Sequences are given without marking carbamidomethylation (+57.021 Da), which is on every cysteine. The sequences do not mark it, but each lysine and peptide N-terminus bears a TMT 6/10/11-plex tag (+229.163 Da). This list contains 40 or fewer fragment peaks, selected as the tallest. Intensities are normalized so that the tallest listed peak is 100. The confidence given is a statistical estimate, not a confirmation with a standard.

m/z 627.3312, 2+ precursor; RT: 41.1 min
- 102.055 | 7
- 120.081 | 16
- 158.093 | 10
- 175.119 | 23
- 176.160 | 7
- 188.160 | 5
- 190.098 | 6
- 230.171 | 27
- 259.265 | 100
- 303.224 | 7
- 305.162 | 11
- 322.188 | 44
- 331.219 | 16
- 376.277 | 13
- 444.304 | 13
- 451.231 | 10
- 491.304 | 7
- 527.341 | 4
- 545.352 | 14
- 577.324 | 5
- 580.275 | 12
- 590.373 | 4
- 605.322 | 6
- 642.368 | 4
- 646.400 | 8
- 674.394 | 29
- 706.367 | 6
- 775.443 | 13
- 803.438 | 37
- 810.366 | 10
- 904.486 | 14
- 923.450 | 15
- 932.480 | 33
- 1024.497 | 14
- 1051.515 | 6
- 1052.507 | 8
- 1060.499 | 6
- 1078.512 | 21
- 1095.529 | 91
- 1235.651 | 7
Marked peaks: immonium E (102.055), immonium F (120.081), y1-NH3 (158.093), y1 (175.119), cleaved tag (230.171), a1 (303.224), y2-NH3 (305.162), y2 (322.188), b1 (331.219), b2 (444.304), y3 (451.231), b3-H2O (527.341), b3 (545.352), y4 (580.275), a4 (646.400), b4 (674.394), a5 (775.443), b5 (803.438), y6 (810.366), a6 (904.486), y7 (923.450), b6 (932.480)
Call: TLTEEEFR
Chance of being right: 0.99
Mods: only the fixed ones; Formula: C52[13C]4H89N12[15N]O19; Explained intensity: 54%; Backbone bonds with an ion: 7 of 7; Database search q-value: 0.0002; Source protein: Uncharacterized protein YqhL (yqhL, P54510); Protein's organism: Bacillus subtilis; Precursor neutral mass: 1252.648 Da; Order taken from the database: none

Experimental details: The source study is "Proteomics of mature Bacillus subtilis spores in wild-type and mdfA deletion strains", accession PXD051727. Sample: Bacillus subtilis PY79. Protease: trypsin. These spectra were measured on Orbitrap Fusion.